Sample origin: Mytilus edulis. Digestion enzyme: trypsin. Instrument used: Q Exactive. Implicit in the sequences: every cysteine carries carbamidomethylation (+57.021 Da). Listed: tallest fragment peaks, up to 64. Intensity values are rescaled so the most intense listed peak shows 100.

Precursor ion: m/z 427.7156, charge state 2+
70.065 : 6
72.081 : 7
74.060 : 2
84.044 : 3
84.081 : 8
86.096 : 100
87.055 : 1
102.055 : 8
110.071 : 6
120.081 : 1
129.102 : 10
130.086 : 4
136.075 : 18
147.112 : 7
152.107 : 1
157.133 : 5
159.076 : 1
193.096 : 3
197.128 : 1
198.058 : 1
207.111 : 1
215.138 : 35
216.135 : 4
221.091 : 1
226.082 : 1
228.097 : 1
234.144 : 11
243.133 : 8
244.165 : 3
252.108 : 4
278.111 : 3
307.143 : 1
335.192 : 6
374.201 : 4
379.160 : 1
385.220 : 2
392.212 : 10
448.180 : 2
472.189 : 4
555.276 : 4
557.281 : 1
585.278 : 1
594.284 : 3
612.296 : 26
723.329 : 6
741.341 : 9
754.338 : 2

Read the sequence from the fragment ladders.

The precursor ion at m/z 427.7156 carries charge 2+, so its neutral mass is 853.417 Da.

Beginning at water plus a proton (19.018), read the y ions from the C-terminus:
y1 147.112: +128.094 = K
y2 234.144: +87.032 = S
y3 335.192: +101.048 = T
y4 392.212: +57.020 = G
y5 555.276: +163.064 = Y
y6 612.296: +57.020 = G
y7 741.341: +129.045 = E
Last y ion to MH+: 113.08 = L/I

Result: LEGYGTSK, 853.418 Da (calculated). Note that the steps do not separate L from I.

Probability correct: 99%
What each peak is: 74.060 T immonium, 84.044 E-H2O immonium, 84.081 K-NH3 immonium, 86.096 L/I immonium, 102.055 E immonium, 129.102 y1-H2O+, 130.086 y1-NH3+, 136.075 Y immonium, 147.112 y1+, 159.076 GT internal, 193.096 GY-CO internal, 215.138 a2+, 216.135 y2-H2O+, 221.091 GY internal, 234.144 y2+, 243.133 b2+, 278.111 GYG internal, 335.192 y3+, 374.201 y4-H2O+, 379.160 GYGT internal, 392.212 y4+, 555.276 y5+, 594.284 y6-H2O+, 612.296 y6+, 723.329 y7-H2O+, 741.341 y7+